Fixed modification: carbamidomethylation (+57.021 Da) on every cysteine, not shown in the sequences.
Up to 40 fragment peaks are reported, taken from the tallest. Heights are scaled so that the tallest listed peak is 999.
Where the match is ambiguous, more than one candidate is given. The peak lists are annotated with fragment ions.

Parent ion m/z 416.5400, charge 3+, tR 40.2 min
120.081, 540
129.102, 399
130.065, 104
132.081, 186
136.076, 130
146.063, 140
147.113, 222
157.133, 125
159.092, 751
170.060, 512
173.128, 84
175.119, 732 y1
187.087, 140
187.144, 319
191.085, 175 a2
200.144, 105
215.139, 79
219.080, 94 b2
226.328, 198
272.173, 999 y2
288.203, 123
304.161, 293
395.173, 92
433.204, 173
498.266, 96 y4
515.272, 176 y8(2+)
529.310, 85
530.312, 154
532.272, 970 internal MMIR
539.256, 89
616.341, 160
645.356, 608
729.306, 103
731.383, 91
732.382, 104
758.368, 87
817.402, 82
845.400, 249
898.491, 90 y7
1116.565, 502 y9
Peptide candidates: {"MSMMIRPEPR": "99%"}
Modifications: none | Calculated mass: 1246.5985 Da | Share of listed intensity explained: 37% | Bond coverage: 6 of 9 | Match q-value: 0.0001 | Species: Rattus norvegicus | Measured neutral mass: 1246.598 Da

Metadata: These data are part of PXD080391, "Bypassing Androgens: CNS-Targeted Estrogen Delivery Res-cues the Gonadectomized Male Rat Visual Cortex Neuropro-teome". The sample material stems from Rattus norvegicus. Recorded for this sample: strain: Brown Norway; material: visual cortex. The sample was digested using trypsin. MS instrument: Orbitrap Exploris 480.